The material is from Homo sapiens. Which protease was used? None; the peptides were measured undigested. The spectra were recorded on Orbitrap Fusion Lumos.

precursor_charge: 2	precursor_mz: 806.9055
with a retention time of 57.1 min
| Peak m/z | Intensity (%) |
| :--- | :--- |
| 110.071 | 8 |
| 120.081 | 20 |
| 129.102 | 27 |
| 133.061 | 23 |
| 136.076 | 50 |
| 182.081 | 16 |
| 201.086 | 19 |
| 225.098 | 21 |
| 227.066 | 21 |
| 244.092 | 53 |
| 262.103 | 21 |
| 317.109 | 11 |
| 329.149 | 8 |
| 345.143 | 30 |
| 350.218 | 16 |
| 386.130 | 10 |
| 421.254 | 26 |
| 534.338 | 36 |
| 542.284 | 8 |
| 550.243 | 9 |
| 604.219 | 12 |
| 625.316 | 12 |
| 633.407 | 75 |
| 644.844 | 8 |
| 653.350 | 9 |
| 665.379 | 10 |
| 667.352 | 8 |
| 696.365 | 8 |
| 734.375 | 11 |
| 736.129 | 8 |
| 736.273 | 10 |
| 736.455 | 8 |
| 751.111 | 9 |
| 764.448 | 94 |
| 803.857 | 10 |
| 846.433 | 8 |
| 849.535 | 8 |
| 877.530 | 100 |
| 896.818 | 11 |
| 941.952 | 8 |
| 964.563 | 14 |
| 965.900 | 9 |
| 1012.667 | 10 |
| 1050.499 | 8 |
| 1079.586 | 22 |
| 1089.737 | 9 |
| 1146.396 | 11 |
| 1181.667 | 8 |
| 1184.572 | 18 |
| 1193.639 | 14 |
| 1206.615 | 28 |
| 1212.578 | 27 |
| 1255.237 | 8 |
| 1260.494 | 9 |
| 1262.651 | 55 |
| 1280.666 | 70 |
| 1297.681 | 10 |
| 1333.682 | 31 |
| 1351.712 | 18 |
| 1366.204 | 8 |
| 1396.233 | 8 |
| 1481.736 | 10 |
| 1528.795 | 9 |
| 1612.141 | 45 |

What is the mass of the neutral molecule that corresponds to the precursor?
Multiplying (m/z − 1.00728) by 2 gives a neutral mass of 1611.796 Da.

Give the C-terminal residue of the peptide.
N, that is, asparagine.

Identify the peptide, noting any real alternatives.
VLHALVMISDNSAEN
Posterior probability: 0.99

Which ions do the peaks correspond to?
133.061 is y1 | 262.103 is y2 | 736.273 is y7 | 350.218 is b3 | 421.254 is b4 | 534.338 is b5 | 633.407 is b6 | 764.448 is b7 | 877.530 is b8 | 964.563 is b9 | 1079.586 is b10 | 1193.639 is b11 | 1280.666 is b12 | 1351.712 is b13 | 244.092 is y2-H2O | 1262.651 is b12-H2O | 1333.682 is b13-H2O | 667.352 is b13-H2O^2 | 736.455 is a7 | 849.535 is a8 | 201.086 is int AE | 317.109 is int SDN | 110.071 is imm(H)

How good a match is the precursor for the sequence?
With a calculated m/z of 806.9036, the error comes to +2.3 ppm.